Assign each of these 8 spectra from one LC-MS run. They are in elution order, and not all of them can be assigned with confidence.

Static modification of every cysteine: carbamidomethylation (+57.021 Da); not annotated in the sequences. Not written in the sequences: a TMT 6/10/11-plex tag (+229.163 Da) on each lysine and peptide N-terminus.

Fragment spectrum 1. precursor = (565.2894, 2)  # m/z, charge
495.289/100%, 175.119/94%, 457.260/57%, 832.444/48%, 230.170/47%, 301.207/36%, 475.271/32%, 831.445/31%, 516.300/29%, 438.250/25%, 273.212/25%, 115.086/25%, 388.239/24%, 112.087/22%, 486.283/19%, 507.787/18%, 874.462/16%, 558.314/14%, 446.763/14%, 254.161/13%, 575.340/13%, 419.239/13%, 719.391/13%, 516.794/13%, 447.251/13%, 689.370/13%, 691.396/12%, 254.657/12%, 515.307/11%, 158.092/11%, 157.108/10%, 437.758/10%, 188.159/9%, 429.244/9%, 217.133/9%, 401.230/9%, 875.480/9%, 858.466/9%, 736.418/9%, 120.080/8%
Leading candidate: ASS[+79.9663]PFRR [60%]; or ASS[+79.9663]RPFR [5%]
The evidence is split between these peptides.
Peak assignments under the best match:
y(1) 175.119
b(3)-98 457.260
intact tag 230.170
b(1) 301.207
precursor-98^2 516.300
a(1) 273.212
b(2) 388.239
imm R-17 112.087
y(4)-17 558.314
y(4) 575.340
y(1)-17 158.092
y(1)-18 157.108
b(6)-98^2 429.244
int. PFR 401.230
imm F 120.080

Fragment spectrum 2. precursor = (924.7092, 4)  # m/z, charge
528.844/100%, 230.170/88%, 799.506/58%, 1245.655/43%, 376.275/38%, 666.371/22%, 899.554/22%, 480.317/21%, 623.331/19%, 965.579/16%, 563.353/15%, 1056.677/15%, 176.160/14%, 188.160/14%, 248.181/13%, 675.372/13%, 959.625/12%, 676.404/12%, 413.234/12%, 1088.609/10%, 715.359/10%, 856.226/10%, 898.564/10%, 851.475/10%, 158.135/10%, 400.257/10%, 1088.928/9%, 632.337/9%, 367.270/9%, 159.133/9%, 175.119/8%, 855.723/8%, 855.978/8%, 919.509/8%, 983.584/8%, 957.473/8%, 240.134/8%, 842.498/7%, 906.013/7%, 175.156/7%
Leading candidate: no peptide assigned

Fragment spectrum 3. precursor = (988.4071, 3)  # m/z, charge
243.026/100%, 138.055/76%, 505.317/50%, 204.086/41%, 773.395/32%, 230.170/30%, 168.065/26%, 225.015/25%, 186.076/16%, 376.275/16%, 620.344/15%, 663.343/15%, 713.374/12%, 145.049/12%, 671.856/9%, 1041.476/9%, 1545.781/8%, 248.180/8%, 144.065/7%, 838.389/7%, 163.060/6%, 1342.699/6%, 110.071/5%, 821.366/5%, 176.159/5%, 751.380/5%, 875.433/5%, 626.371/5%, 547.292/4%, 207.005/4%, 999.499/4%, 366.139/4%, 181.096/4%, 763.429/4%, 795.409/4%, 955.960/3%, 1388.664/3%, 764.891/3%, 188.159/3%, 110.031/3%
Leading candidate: none found

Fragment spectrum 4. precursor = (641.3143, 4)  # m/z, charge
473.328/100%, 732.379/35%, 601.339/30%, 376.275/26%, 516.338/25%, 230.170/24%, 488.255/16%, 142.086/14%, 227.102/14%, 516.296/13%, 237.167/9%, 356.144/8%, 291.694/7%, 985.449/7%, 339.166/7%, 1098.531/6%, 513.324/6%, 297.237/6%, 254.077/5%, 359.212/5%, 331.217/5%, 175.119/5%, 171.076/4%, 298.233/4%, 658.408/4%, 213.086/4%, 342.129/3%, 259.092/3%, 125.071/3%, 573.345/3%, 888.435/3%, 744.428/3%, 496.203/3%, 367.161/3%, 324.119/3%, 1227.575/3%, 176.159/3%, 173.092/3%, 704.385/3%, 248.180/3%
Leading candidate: EELMSS[+79.9663]DLEETAGSTSIPK [20%]; or EELMSSDLEETAGST[+79.9663]SIPK [15%]; or EELMSSDLEETAGS[+79.9663]TSIPK [15%]; or EELMSSDLEETAGSTS[+79.9663]IPK [15%]
Localization is not certain.
Peak assignments under the best match:
y(2) 473.328
b(4) 732.379
b(3) 601.339
y(1) 376.275
intact tag 230.170
b(2) 488.255
y(2)^2 237.167
b(1) 359.212
a(1) 331.217
int. EE 259.092
a(3) 573.345
b(6)-98 888.435
int. TA 173.092
a(4) 704.385

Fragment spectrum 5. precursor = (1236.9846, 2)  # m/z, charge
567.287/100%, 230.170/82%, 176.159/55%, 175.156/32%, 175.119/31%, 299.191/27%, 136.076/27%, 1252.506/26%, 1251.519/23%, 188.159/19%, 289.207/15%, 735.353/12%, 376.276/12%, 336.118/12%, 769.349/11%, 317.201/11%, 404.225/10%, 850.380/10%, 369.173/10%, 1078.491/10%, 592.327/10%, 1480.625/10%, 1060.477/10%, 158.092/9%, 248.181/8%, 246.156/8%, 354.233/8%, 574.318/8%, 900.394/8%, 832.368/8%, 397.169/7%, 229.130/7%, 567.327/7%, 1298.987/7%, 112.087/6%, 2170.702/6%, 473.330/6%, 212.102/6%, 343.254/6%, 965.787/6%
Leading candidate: S[+79.9663]M[+15.9949]GYDDLDYGMMSDYGTAR [80%]; or SM[+15.9949]GY[+79.9663]DDLDYGMMSDYGTAR [5%]
Localization is not certain.
Peak assignments under the best match:
y(5) 567.287
intact tag 230.170
y(1) 175.119
imm Y 136.076
y(11) 1251.519
int. GYD 336.118
y(7) 769.349
y(4) 404.225
a(1) 369.173
y(1)-17 158.092
y(2) 246.156
y(8) 900.394
b(1) 397.169
y(2)-17 229.130
imm R-17 112.087

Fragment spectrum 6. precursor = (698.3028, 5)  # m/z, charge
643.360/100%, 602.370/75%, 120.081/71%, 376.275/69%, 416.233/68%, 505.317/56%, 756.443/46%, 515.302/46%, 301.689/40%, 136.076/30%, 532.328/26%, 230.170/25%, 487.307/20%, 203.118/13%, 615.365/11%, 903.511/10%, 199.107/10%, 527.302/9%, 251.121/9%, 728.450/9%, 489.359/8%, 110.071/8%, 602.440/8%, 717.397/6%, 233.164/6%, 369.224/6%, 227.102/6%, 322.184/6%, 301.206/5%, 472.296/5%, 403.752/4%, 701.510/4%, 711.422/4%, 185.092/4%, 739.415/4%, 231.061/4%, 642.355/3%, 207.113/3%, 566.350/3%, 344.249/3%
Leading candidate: ADVQLFMDDDSYSHHS[+79.9663]GLEY[+79.9663]ADPEK [15%]; or ADVQLFMDDDS[+79.9663]YSHHSGLEY[+79.9663]ADPEK [10%]; or ADVQLFMDDDSYS[+79.9663]HHSGLEY[+79.9663]ADPEK [10%]; or ADVQLFMDDDS[+79.9663]YSHHS[+79.9663]GLEYADPEK [10%]
Localization is not certain.
Peak assignments under the best match:
b(4) 643.360
y(3) 602.370
imm F 120.081
y(1) 376.275
b(2) 416.233
y(2) 505.317
b(5) 756.443
b(3) 515.302
y(3)^2 301.689
imm Y 136.076
intact tag 230.170
a(3) 487.307
a(4) 615.365
b(6) 903.511
int. PE-28 199.107
a(5) 728.450
imm H 110.071
y(4) 717.397
int. PE 227.102
b(1) 301.206
b(5)-17 739.415
int. DD 231.061

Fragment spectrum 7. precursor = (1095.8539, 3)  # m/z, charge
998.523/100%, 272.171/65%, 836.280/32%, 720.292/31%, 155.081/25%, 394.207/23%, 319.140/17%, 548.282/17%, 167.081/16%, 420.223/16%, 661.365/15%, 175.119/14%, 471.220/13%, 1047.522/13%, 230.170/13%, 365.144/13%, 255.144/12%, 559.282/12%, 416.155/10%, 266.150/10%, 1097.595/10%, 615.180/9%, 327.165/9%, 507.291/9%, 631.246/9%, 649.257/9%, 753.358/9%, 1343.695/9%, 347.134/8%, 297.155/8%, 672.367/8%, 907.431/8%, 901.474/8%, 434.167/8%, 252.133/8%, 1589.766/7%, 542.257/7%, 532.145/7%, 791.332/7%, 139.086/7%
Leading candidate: no peptide assigned

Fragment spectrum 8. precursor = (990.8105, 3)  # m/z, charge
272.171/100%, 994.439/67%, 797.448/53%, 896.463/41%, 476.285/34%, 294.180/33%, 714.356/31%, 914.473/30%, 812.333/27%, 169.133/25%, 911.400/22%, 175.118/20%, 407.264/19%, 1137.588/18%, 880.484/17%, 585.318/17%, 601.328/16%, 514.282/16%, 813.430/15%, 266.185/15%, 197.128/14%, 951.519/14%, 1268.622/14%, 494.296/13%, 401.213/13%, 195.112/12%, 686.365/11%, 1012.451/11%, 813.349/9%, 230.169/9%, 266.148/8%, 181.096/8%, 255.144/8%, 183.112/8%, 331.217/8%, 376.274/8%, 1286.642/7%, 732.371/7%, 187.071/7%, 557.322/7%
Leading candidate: TNS[+79.9663]AEVTPPVLSVMGEAT[+79.9663]PVSIEPR [98%]
Peak assignments:
y(2) 272.171
b(7)-18 994.439
y(7) 797.448
int. PPV 294.180
b(5)-98 714.356
b(7)-98 914.473
b(5) 812.333
int. PV-28 169.133
b(6) 911.400
y(1) 175.118
int. PPVL 407.264
y(11)-98 1137.588
y(8)-98 880.484
b(4)-98 585.318
y(5) 601.328
b(3)-98 514.282
b(6)-98 813.430
int. PV 197.128
y(9)-98 951.519
y(12)-98 1268.622
int. PPVLS 494.296
y(3) 401.213
int. PP 195.112
b(7) 1012.451
intact tag 230.169
y(2)-17 255.144
b(1) 331.217
int. GE 187.071

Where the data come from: Sampled organism(s): Homo sapiens. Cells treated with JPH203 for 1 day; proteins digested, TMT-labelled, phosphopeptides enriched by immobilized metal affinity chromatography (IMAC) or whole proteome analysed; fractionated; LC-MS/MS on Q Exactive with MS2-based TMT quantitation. Sample details: strain: KKU-213; material: biliary tract cancer cells; extract: IMAC phosphopeptide enrichment. The proteins underwent trypsin digestion. Recorded on Q Exactive.